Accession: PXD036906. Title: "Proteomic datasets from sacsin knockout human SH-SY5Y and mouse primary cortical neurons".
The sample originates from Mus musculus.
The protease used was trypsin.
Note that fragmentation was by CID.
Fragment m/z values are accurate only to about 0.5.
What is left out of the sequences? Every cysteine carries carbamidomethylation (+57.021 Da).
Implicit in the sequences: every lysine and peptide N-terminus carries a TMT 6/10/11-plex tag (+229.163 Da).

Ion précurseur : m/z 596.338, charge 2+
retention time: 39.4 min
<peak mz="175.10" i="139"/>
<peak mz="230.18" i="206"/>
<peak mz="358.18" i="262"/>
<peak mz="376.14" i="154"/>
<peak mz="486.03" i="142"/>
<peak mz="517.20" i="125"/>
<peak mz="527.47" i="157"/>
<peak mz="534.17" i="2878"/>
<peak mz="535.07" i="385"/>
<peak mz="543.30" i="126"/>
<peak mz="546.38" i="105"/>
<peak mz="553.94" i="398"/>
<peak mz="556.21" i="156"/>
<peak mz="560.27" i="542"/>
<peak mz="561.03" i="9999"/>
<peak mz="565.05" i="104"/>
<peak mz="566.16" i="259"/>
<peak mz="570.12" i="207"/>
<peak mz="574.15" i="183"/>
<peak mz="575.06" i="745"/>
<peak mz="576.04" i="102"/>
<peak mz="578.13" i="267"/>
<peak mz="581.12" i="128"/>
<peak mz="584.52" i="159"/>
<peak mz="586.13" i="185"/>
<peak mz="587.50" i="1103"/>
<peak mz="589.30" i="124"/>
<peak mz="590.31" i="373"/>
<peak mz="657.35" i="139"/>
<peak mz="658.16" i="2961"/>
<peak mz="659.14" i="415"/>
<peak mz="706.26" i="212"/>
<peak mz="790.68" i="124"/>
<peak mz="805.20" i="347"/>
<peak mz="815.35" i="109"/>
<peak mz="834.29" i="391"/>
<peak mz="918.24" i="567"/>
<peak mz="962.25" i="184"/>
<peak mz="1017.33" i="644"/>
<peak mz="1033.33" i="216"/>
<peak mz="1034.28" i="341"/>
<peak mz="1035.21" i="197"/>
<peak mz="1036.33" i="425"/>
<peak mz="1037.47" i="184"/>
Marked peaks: 534.17 = y4 | 706.26 = y6 +GD | 834.29 = y7 +Q | 358.18 = b1 +Q | 658.16 = b4 +QGD | 805.20 = b5 +F | 918.24 = b6 +L | 1017.33 = b7 +V | 587.50 = parent-H2O++ | 535.07 = y4 13C | 659.14 = b4 13C
Suggested sequence: QQGDFLVR (prob. 99%)
Molecular formula: C50[13C]4H87N14[15N]O15
Bonds covered: 6 of 7
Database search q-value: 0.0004
Protein match: Tyrosine-protein kinase Fer (Fer, P70451)